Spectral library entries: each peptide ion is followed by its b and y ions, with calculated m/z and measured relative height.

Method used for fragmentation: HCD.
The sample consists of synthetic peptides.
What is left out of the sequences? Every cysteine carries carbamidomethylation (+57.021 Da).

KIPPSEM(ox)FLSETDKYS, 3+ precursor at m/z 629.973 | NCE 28
-----
829.36 <999> (y7)
946.47 <596> (b8)
242.19 <579> (b2)
823.87 <503> (y14++)
106.05 <463> (y1)
799.40 <391> (b7)
199.11 <374> (y3++)
400.20 <236> (b7++)
473.74 <233> (b8++)
742.33 <220> (y6)
613.28 <219> (y5)
652.37 <218> (b6)
530.28 <206> (b9++)
1059.55 <195> (b9)
269.11 <183> (y2)
397.21 <159> (y3)
512.24 <144> (y4)
-----

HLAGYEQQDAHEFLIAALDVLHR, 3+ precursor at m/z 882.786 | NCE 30
-----
251.15 <999> (b2)
894.52 <535> (y8)
690.30 <387> (b12++)
763.84 <387> (b13++)
1007.60 <349> (y9)
820.38 <346> (b14++)
823.48 <323> (y7)
524.33 <239> (y4)
1198.60 <226> (y21++)
1267.75 <187> (y11)
1120.68 <160> (y10)
752.44 <156> (y6)
625.78 <154> (b11++)
175.12 <144> (y1)
876.92 <137> (b15++)
1113.50 <131> (b10)
639.36 <124> (y5)
322.19 <123> (b3)
912.44 <95> (b16++)
1042.46 <94> (b9)
1396.79 <91> (y12)
312.18 <80> (y2)
425.26 <68> (y3)
542.27 <62> (b5)
671.31 <53> (b6)
767.43 <53> (y13++)
379.21 <47> (b4)
802.95 <46> (y14++)
947.96 <43> (b17++)
799.37 <36> (b7)
927.43 <24> (b8)
1053.04 <23> (y18++)
1255.15 <23> (y22++)
1062.01 <22> (b19++)
988.52 <21> (y17++)
1250.55 <18> (b11)
1604.89 <15> (y14)
1533.85 <14> (y13)
924.49 <13> (y16++)
521.73 <9> (b9++)
-----

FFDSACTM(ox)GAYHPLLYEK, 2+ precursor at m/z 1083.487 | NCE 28
-----
762.44 <999> (y6)
439.22 <396> (y3)
1190.62 <314> (y10)
899.50 <285> (y7)
1404.53 <270> (b12)
552.30 <207> (y4)
1062.56 <200> (y8)
878.91 <199> (y15++)
1438.70 <190> (y12)
799.87 <183> (y13++)
936.42 <161> (y16++)
276.16 <147> (y2)
410.17 <127> (b3)
1337.66 <121> (y11)
835.39 <115> (y14++)
568.24 <114> (b5)
295.14 <109> (b2)
147.11 <108> (y1)
1598.73 <95> (y13)
1009.95 <85> (y17++)
497.20 <54> (b4)
1133.60 <51> (y9)
1727.76 <47> (b15)
1010.43 <42> (b17++)
1267.48 <30> (b11)
-----